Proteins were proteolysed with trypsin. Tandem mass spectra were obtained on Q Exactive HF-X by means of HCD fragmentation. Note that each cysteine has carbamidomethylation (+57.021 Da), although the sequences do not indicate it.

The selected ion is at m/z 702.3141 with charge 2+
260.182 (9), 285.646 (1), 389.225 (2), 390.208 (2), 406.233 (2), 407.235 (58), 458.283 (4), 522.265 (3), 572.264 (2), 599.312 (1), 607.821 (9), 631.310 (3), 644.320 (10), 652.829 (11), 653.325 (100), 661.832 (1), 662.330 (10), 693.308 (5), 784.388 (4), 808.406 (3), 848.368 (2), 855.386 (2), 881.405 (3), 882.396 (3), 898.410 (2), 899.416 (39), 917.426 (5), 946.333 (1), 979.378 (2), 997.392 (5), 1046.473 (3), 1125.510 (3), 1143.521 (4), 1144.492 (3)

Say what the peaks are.
b2 260.182; y3-H2O 389.225; y3-NH3 390.208; y3 407.235; b4 458.283; y4 522.265; y10-H3PO4++ 572.264; p-H3PO4++ 653.325; p-H2O++ 693.308; b7-H3PO4 784.388; y7-H3PO4 848.368; b8-H3PO4 899.416; b8-H2O 979.378; b8 997.392; y9-H3PO4 1046.473; b10-H3PO4 1125.510; y10-H3PO4 1143.521

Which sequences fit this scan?
R(+6)PPTPCS(ph)DPER(+6)
Match confidence: almost certain

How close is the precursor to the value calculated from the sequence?
Expected m/z 702.3124; deviation +2.4 ppm.